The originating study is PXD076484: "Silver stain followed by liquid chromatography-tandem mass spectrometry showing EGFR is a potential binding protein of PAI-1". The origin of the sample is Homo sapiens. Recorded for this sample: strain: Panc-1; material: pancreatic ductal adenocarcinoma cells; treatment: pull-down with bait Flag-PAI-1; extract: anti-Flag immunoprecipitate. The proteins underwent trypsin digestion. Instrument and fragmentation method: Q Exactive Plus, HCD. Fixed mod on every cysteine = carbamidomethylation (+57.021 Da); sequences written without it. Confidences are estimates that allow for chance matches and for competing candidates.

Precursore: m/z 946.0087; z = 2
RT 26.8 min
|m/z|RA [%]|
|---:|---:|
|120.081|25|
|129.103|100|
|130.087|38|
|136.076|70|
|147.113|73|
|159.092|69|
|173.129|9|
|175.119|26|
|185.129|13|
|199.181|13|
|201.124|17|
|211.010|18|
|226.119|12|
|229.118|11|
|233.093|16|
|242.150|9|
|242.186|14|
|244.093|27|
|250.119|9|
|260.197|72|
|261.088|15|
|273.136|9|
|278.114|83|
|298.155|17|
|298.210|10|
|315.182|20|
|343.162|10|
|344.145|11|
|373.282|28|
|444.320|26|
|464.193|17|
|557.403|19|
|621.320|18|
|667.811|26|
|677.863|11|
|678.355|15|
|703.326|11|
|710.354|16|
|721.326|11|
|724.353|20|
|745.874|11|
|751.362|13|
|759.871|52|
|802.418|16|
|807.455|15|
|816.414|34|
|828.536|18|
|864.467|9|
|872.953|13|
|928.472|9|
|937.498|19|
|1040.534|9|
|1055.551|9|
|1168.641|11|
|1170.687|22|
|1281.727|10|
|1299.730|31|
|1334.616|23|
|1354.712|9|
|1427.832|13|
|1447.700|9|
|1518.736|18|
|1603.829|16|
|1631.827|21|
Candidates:
* YNWKENLDRDIALLK (confidence 0.99)
Mass error: +1.5 ppm
Intensity explained: 79%
Protein match: Prothrombin (F2, P00735)
Position in protein: 456-470
Species: Bos taurus
Precursor neutral mass: 1890.003 Da
Fragment assignments: {"129.103": "y(1)-H2O", "130.087": "y(1)-NH3", "136.076": "imm(Y)", "147.113": "y(1)", "159.092": "imm(W)", "185.129": "IA internal", "201.124": "LD-CO internal", "229.118": "LD internal", "242.186": "y(2)-H2O", "244.093": "EN internal", "250.119": "a(2)", "260.197": "y(2)", "261.088": "b(2)-NH3", "278.114": "b(2)", "298.210": "IAL internal", "315.182": "WK internal", "343.162": "NLD internal", "373.282": "y(3)", "444.320": "y(4)", "464.193": "b(3)", "557.403": "y(5)", "667.811": "b(10)^2", "703.326": "b(5)-H2O", "721.326": "b(5)", "724.353": "b(11)^2", "751.362": "b(12)-NH3^2", "759.871": "b(12)^2", "807.455": "y(13)^2", "816.414": "b(13)^2", "828.536": "y(7)", "872.953": "b(14)^2", "937.498": "precursor-NH3^2", "1170.687": "y(10)", "1281.727": "y(11)-H2O", "1299.730": "y(11)", "1334.616": "b(10)", "1427.832": "y(12)", "1447.700": "b(11)", "1518.736": "b(12)", "1603.829": "a(13)", "1631.827": "b(13)"}